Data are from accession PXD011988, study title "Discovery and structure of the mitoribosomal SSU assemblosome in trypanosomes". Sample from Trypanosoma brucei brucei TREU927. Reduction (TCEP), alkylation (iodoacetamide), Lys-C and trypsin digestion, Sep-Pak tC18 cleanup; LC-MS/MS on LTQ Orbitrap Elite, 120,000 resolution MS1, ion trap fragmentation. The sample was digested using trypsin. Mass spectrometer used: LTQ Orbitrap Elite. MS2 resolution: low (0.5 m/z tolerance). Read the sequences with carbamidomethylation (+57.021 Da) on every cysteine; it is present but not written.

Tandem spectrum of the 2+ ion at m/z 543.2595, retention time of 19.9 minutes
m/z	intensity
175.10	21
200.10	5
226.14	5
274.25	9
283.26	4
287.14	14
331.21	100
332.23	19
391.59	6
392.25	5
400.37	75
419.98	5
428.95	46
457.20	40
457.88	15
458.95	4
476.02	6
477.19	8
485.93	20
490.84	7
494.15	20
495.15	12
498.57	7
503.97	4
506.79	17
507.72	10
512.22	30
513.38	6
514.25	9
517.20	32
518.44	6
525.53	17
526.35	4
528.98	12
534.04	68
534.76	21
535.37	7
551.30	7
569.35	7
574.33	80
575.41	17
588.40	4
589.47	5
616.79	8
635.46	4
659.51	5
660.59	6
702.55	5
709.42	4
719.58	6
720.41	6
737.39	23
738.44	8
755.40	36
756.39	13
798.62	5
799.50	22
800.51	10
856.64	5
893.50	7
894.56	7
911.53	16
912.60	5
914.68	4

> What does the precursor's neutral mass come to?
It is 1084.504 Da, since (m/z − 1.00728) × 2 gives that value.

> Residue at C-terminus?
Arginine (R).

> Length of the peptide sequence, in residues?
It has 11 residues.

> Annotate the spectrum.
y1 (175.10), y2 (274.25), b4 (287.14), y3 (331.21), y7(2+) (400.37), y8(2+) (428.95), y9(2+) (457.20), y10(2+) (485.93), b6-H2O (494.15), b6 (512.22), b6 isotope (513.38), y4 (517.20), precursor-H2O(2+) (534.04), b7-H2O (551.30), b7 (569.35), y5 (574.33), y5 isotope (575.41), b8-H2O (737.39), b8 (755.40), b8 isotope (756.39), y7 (799.50), y7 isotope (800.51), b10-H2O (893.50), b10 (911.53), b10 isotope (912.60)

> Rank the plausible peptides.
DGGGPQGWGVR
Assignment confidence: almost certain, 99%

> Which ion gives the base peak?
What appears at m/z 331.21 is y3, namely the last 3 residues (GVR), charge 1+.

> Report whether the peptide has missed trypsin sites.
No, none.

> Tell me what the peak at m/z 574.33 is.
m/z 574.33 is y5: the last 5 residues (GWGVR), charge 1+.